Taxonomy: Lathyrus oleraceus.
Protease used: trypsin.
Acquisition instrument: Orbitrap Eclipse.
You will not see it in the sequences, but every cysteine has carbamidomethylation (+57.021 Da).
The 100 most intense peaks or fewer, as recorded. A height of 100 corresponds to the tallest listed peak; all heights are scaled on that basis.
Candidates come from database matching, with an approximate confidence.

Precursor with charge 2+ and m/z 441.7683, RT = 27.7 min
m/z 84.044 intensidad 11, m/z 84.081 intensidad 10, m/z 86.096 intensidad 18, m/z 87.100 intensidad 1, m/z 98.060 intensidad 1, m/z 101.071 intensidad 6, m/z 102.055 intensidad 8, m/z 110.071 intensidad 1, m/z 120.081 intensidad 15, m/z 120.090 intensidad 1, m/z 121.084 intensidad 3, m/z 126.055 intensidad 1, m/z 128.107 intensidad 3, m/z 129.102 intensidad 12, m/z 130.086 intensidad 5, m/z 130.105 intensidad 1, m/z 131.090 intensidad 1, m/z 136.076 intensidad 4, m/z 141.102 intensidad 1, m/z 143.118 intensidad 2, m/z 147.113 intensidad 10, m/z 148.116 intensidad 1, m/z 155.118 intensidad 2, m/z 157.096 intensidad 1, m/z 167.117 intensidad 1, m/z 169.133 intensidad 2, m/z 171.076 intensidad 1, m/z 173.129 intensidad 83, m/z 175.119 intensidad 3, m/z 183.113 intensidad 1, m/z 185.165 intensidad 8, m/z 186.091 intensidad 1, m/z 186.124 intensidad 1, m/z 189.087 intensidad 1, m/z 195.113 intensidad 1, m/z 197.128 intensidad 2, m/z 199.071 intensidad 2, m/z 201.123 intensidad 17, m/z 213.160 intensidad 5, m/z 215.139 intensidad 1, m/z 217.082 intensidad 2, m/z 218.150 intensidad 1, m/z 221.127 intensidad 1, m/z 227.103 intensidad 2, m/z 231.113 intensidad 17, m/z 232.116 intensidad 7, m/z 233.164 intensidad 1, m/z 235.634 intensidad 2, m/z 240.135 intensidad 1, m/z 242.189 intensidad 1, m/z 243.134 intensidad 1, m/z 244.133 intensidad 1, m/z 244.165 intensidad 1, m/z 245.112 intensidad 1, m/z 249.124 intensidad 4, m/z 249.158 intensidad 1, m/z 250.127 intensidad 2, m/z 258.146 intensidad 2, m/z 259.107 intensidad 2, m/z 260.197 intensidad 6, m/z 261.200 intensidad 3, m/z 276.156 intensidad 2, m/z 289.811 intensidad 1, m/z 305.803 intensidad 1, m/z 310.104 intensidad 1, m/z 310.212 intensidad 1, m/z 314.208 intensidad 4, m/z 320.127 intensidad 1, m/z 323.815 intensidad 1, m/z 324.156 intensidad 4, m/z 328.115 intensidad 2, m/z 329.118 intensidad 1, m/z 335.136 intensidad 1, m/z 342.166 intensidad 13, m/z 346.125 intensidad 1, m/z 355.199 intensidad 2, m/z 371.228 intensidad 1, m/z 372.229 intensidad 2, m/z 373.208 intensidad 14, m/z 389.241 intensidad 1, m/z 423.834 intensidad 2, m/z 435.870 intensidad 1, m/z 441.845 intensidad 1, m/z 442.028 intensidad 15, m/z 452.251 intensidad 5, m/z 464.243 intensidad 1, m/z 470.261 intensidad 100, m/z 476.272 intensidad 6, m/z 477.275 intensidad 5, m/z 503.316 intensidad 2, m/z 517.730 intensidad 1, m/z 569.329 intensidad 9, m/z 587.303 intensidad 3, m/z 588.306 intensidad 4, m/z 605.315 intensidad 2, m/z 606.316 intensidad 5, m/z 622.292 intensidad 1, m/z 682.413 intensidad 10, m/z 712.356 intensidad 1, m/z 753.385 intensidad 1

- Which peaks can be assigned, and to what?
  84.044 = imm(E-H2O) | 84.081 = imm(K-NH3) | 86.096 = imm(L/I) | 87.100 = imm(L/I) M+1 | 102.055 = imm(E) | 129.102 = y1-H2O | 130.086 = y1-NH3 | 130.105 = y1-H2O M+1 | 131.090 = y1-NH3 M+1 | 147.113 = y1 | 148.116 = y1 M+1 | 167.117 = internal PP-CO | 169.133 = internal VP-CO | 173.129 = a2 | 183.113 = b2-H2O | 185.165 = internal VI-CO | 195.113 = internal PP | 197.128 = internal VP | 201.123 = b2 | 213.160 = internal VI | 227.103 = internal PE | 235.634 = y4^2 | 258.146 = y2-H2O | 276.156 = y2 | 310.212 = internal IVP | 314.208 = b3 | 324.156 = internal PPE | 355.199 = y3-H2O | 373.208 = y3 | 452.251 = y4-H2O | 470.261 = y4 | 569.329 = y5 | 682.413 = y6

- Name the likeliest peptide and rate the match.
  TVIVPPEK - 0.99

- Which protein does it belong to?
  peptidylprolyl isomerase (KIW84_050279, A0A9D4WL78, Pisum sativum), residues 204 to 211.